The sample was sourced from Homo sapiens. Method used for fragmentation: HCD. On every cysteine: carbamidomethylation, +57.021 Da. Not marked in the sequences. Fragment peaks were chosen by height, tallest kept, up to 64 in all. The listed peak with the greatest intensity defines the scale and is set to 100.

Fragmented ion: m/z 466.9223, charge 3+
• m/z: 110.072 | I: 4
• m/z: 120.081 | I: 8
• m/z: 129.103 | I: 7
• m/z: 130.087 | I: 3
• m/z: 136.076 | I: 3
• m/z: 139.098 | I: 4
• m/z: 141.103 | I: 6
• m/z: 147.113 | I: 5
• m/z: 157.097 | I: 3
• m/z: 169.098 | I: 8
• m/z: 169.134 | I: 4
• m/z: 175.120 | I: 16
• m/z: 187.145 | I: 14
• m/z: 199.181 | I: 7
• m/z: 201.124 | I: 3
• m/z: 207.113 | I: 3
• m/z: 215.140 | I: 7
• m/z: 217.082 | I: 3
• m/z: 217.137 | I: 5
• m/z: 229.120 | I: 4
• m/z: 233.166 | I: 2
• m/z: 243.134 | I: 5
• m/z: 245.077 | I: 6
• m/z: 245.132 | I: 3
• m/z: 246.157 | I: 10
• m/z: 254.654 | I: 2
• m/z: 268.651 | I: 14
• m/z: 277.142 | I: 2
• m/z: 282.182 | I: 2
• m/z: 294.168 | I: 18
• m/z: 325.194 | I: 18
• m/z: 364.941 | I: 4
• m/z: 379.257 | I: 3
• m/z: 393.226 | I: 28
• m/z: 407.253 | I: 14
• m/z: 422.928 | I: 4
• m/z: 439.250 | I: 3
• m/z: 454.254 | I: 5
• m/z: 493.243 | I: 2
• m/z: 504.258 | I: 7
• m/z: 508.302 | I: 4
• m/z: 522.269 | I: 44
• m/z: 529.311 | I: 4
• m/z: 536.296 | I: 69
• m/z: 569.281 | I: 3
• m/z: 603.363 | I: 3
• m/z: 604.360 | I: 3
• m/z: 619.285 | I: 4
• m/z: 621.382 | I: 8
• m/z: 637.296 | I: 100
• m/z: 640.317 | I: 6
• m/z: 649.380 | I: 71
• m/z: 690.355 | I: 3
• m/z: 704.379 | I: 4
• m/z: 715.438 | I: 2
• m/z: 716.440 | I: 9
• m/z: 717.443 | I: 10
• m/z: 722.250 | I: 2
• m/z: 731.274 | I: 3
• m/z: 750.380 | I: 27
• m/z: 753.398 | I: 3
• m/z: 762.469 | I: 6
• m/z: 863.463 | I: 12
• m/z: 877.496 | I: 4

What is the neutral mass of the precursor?
The calculation (m/z − 1.00728) × 3 returns 1397.745 Da.

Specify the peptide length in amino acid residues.
A total of 11 residues.

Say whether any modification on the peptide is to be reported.
Nope.

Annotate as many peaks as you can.
- 175.120: y1
- 246.157: y2
- 393.226: y3
- 522.269: y4
- 637.296: y5
- 750.380: y6
- 863.463: y7
- 294.168: b2
- 407.253: b3
- 536.296: b4
- 268.651: b4 2+
- 649.380: b5
- 325.194: b5 2+
- 762.469: b6
- 877.496: b7
- 439.250: b7 2+
- 504.258: y4-H2O
- 619.285: y5-H2O
- 277.142: b2-NH3
- 379.257: a3
- 508.302: a4
- 621.382: a5
- 201.124: LD-CO internal
- 215.140: LE-CO internal
- 217.082: DE-CO internal
- 229.120: LD internal
- 243.134: LE internal
- 245.077: DE internal
- 110.072: immonium H
- 120.081: immonium F

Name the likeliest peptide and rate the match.
RHLELLDEFAR (99%)

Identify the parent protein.
Epithelial sodium channel subunit delta (SCNN1D, P51172), residues 310 to 320.

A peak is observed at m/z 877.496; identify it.
Ion: b7. m/z: 877.496. Corresponds to the first 7 residues (RHLELLD), charge 1+.

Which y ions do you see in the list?
y1, y2, y3, y4, y5, y6 and y7.